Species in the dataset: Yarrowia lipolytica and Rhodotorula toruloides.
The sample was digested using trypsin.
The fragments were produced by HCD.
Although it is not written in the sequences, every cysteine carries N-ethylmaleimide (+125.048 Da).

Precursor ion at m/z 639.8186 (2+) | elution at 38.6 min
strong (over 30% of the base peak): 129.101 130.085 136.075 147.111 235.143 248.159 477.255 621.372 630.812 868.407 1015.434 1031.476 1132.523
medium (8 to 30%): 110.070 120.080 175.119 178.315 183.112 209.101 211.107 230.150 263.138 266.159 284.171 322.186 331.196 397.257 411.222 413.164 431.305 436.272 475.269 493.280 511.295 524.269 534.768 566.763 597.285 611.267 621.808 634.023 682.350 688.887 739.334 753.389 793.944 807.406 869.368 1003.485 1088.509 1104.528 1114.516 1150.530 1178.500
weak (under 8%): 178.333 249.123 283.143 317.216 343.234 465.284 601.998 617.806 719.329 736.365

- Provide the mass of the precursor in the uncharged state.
  M = (m/z − 1.00728) × 2 = 1277.623 Da.

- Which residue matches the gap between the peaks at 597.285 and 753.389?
  The two peaks differ by 156.104; this matches arginine (R), residue mass 156.101.

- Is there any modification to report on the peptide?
  Affirmative: cyclisation to pyroglutamate on the N-terminus.

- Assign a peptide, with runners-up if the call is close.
  (pyro)-QVDSLRGEYTK - 99%

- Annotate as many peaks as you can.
  y1-H2O 129.10 | y1-NH3 130.09 | imm. Y 136.08 | y1 147.11 | a2 183.11 | b2 211.11 | y2-H2O 230.15 | y2 248.16 | y3 411.22 | b4 413.16 | y8^2 477.26 | y9^2 534.77 | b10^2 566.76 | y5 597.29 | p-H2O^2 630.81 | b6 682.35 | y6-NH3 736.37 | y6 753.39 | b8 868.41 | a9 1003.49 | b9 1031.48 | a10 1104.53 | b10-H2O 1114.52 | b10 1132.52